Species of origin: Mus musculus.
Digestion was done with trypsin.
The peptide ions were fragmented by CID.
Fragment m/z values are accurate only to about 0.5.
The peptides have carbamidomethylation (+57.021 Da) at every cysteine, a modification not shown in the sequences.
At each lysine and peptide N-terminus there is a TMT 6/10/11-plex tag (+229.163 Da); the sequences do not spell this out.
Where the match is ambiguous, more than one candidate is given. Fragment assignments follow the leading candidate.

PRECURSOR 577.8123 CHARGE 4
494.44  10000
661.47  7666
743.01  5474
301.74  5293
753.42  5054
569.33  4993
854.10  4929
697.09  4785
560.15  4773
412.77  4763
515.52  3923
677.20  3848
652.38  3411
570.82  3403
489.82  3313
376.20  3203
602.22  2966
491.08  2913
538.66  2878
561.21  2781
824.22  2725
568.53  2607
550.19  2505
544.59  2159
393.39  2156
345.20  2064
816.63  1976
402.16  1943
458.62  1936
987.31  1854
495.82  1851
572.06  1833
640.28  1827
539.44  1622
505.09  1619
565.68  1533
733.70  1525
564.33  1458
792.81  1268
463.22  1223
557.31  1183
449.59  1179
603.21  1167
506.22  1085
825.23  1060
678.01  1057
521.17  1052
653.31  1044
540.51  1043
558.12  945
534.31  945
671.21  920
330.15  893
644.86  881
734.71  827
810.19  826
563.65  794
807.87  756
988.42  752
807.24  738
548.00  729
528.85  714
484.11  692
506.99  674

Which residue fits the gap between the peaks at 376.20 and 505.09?
The residue mass of glutamate (E) is 129.04, which matches the gap of 128.89.

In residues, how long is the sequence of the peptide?
15 residues in total.

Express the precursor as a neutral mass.
2307.220 Da, calculated as (m/z − 1.00728) × 4.

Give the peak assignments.
376.20	y1
505.09	y2
602.22	y3
301.74	y3^2+
345.20	y4^2+
402.16	y5^2+
515.52	y7^2+
661.47	y9^2+
743.01	y10^2+
816.63	y11^2+
491.08	b2
677.20	b4
824.22	b5
987.31	b6
640.28	b8^2+
697.09	b9^2+
753.42	b10^2+
810.19	b11^2+
854.10	b12^2+
671.21	y4-H2O
560.15	b3-H2O
463.22	a2
550.19	a3
603.21	y3 isotope
678.01	b4 isotope
825.23	b5 isotope
988.42	b6 isotope

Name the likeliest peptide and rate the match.
1. NFSVFYYEILNSPEK | almost certain, 99%